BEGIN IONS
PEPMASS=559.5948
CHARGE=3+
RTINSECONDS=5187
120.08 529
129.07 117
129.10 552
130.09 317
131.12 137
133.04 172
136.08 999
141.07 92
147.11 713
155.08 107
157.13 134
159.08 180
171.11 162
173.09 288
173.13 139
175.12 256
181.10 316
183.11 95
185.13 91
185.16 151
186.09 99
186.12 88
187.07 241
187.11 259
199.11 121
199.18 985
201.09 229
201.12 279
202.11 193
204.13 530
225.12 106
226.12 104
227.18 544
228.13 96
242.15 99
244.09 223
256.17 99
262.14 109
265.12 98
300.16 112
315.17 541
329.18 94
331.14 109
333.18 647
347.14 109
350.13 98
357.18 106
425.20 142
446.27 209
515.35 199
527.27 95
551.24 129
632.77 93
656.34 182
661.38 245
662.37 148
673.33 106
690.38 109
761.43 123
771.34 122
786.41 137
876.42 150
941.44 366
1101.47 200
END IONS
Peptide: IIGEYC[Carbamidomethyl]GLC[Carbamidomethyl]K[Carboxymethyl]YDK
P(correct): 75%
Next best: something else - 25%
Observed mass: 1675.763 Da
Peak assignments: 129.10 [y1-H2O], 130.09 [y1-NH3], 133.04 [C(cam) immonium], 136.08 [Y immonium], 147.11 [y1], 199.18 [a2], 227.18 [b2], 262.14 [y2], 300.16 [internal-IGE], 331.14 [internal-C[Carbamidomethyl]GL], 350.13 [internal-GEY], 425.20 [y3], 551.24 [y8 2+], 632.77 [y9 2+], 771.34 [y5], 941.44 [y7], 1101.47 [y8]

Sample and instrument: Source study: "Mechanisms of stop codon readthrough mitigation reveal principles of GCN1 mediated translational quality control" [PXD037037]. Species in the dataset: Caenorhabditis elegans and Homo sapiens. The digestion used trypsin. Instrument: Q Exactive HF (fragmentation by HCD).